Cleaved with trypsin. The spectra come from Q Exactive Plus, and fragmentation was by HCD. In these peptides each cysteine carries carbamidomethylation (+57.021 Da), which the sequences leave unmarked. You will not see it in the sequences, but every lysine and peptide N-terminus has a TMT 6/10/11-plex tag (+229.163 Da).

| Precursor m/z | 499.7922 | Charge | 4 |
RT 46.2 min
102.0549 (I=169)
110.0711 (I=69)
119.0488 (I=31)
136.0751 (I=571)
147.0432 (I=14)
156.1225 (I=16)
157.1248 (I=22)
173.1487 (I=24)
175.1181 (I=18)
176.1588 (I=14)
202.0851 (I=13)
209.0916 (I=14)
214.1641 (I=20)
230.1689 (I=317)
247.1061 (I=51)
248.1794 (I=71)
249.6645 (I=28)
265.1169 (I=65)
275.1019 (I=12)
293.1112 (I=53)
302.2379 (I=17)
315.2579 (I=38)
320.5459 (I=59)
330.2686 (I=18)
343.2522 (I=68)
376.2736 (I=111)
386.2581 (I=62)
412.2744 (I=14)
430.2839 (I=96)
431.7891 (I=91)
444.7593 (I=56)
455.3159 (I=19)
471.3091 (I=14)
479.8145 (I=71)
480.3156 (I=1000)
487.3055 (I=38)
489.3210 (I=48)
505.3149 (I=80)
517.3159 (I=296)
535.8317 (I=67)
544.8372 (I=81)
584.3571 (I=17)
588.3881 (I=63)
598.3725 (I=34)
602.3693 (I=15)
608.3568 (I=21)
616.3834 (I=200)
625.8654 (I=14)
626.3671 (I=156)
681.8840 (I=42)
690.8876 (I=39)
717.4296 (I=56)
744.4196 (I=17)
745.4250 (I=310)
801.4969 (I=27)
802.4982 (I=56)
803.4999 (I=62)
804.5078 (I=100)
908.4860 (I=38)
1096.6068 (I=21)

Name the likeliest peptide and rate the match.
LSSVEYEPKEK
Confidence in the match: confident, 99%
Other possibilities: none

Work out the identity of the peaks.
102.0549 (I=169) Imm-E
110.0711 (I=69) unknown
119.0488 (I=31) unknown
136.0751 (I=571) Imm-Y
147.0432 (I=14) unknown
156.1225 (I=16) unknown
157.1248 (I=22) unknown
173.1487 (I=24) unknown
175.1181 (I=18) unknown
176.1588 (I=14) unknown
202.0851 (I=13) unknown
209.0916 (I=14) unknown
214.1641 (I=20) unknown
230.1689 (I=317) intact tag
247.1061 (I=51) unknown
248.1794 (I=71) unknown
249.6645 (I=28) unknown
265.1169 (I=65) EY-CO internal
275.1019 (I=12) EY-H2O internal
293.1112 (I=53) EY internal
302.2379 (I=17) unknown
315.2579 (I=38) a1
320.5459 (I=59) y4^3+
330.2686 (I=18) unknown
343.2522 (I=68) b1
376.2736 (I=111) y1
386.2581 (I=62) unknown
412.2744 (I=14) b2-H2O
430.2839 (I=96) b2
431.7891 (I=91) y3^2+
444.7593 (I=56) unknown
455.3159 (I=19) PK internal
471.3091 (I=14) y4-H2O^2+
479.8145 (I=71) unknown
480.3156 (I=1000) y4^2+
487.3055 (I=38) y2-H2O
489.3210 (I=48) a3
505.3149 (I=80) y2
517.3159 (I=296) b3
535.8317 (I=67) y5-H2O^2+
544.8372 (I=81) y5^2+
584.3571 (I=17) EPK internal
588.3881 (I=63) a4
598.3725 (I=34) b4-H2O
602.3693 (I=15) unknown
608.3568 (I=21) unknown
616.3834 (I=200) b4
625.8654 (I=14) unknown
626.3671 (I=156) y6^2+
681.8840 (I=42) y7-H2O^2+
690.8876 (I=39) y7^2+
717.4296 (I=56) a5
744.4196 (I=17) unknown
745.4250 (I=310) b5
801.4969 (I=27) unknown
802.4982 (I=56) unknown
803.4999 (I=62) unknown
804.5078 (I=100) unknown
908.4860 (I=38) b6
1096.6068 (I=21) unknown